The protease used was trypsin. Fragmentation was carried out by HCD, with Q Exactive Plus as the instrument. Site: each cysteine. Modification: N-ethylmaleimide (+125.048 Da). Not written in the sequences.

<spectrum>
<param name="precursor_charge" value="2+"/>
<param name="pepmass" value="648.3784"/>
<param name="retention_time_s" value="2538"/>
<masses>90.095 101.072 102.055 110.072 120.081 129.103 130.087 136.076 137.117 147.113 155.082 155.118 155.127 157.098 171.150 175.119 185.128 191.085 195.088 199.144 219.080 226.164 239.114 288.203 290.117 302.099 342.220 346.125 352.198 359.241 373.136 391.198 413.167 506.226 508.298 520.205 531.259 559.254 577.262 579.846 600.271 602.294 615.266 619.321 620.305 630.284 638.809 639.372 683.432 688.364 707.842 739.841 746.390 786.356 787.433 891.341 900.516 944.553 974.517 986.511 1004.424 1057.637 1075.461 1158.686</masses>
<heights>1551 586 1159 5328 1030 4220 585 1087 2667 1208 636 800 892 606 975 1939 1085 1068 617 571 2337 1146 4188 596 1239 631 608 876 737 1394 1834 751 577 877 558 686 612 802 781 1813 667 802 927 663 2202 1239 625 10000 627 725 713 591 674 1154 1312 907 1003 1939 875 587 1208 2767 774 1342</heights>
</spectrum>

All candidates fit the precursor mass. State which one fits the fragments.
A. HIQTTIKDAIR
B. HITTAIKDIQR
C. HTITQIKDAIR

C fits best. The number of matched b and y ions is 5 for A, 5 for B and 9 for C.

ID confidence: 0.99
Fragment annotation: p-H2O++ at 639.372 | Imm-H at 110.072 | b2 at 239.114 | y9 at 1057.637 | y1 at 175.119 | y8 at 944.553 | y10++ at 579.846 | y3 at 359.241 | y10 at 1158.686 | b3 at 352.198 | y2 at 288.203 | Imm-Q at 101.072